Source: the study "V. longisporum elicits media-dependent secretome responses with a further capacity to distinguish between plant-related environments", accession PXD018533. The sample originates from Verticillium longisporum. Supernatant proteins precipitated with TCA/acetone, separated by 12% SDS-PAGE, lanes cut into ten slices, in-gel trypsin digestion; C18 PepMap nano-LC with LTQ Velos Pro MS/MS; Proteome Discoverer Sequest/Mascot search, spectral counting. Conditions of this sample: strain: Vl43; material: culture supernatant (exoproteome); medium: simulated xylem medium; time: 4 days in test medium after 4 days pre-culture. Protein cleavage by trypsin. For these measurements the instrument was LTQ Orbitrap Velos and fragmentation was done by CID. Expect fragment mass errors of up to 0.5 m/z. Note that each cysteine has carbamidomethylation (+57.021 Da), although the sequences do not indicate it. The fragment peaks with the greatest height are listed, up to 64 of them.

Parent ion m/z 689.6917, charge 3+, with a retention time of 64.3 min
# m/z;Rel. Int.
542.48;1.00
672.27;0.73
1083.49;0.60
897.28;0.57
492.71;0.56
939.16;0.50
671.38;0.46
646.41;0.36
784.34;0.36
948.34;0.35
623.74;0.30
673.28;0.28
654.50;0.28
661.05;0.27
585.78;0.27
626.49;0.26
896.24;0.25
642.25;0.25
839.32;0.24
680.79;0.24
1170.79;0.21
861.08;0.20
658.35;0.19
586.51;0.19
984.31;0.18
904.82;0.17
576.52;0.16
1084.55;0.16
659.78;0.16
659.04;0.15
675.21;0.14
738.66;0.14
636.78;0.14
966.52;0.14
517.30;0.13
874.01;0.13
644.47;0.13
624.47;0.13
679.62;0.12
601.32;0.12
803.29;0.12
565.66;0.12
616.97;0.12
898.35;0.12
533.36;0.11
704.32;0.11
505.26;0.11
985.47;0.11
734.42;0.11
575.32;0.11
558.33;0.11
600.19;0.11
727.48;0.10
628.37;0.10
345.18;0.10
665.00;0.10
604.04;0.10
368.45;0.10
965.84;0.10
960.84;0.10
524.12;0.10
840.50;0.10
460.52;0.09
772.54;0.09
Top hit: TAAQVEALLSPFTDYLAEK
Probability correct: 0.99
Alternative assignments: none in contention
Elemental formula: C94H147N21O31 | Calculated mass: 2066.0572 Da | Bonds covered: 9 of 18 | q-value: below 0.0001 | Order not fixed by the main ion series: T1-A2, A3-E6, P11-F12, T13-L16, A17-E18
Ions assigned: 542.48 (y9++); 1083.49 (y9); 897.28 (b9); 492.71 (b10++); 939.16 (y17-H2O++); 671.38 (b7); 784.34 (b8); 948.34 (y17++); 585.78 (y10++); 642.25 (y11++); 839.32 (y7); 861.08 (b16++); 1084.55 (y9 isotope); 898.35 (b9 isotope); 734.42 (y13++); 600.19 (b6); 960.84 (b18++); 840.50 (y7 isotope)